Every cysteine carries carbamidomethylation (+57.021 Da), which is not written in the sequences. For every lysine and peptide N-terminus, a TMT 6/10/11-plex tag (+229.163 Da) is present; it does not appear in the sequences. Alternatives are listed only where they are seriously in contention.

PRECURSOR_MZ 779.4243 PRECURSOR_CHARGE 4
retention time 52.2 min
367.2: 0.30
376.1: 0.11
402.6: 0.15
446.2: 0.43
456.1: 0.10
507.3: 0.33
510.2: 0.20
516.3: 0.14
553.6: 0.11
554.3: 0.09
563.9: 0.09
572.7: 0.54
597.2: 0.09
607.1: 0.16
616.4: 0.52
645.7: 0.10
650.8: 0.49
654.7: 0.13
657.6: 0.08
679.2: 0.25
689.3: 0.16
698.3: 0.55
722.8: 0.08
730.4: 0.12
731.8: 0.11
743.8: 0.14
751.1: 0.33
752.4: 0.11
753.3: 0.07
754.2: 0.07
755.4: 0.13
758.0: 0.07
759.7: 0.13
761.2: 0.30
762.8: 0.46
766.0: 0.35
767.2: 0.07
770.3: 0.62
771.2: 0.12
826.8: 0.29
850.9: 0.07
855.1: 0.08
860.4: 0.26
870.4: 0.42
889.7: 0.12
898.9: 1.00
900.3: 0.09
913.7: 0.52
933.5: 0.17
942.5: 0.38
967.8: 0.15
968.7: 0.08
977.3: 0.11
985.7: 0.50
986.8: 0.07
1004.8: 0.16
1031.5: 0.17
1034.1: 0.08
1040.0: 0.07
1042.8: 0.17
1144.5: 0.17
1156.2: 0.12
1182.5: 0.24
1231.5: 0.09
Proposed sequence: IISGSSGSLLSSGSQESDSSQSAKK, 0.99
Mods: only the fixed ones
Chemical formula: C121[13C]12H227N32[15N]3O49
Monoisotopic mass: 3113.6661 Da
Bonds covered: 10 of 24
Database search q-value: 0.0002
Protein's organism: Mus musculus
Measured neutral mass: 3113.668 Da
Order taken from the database: I1-L9, Q15-E16, S17-Q21, A23-K24
Annotated peaks:
y13 2+	898.9
y9 2+	698.3
y15 2+	985.7
b12-H2O 2+	650.8
y4 2+	446.2
y12 2+	870.4
y14 2+	942.5
b16 2+	860.4
b10	1144.5
y16 2+	1042.8
b9	1031.5
b22 2+	1156.2
b14 2+	731.8
y1	376.1
b11	1231.5
y15 3+	657.6

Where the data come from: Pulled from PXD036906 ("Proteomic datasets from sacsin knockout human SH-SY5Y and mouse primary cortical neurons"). The biological material was derived from Mus musculus. Digestion: trypsin. Fragmentation technique: CID. Low-resolution MS/MS; allow 0.5 m/z on fragment masses.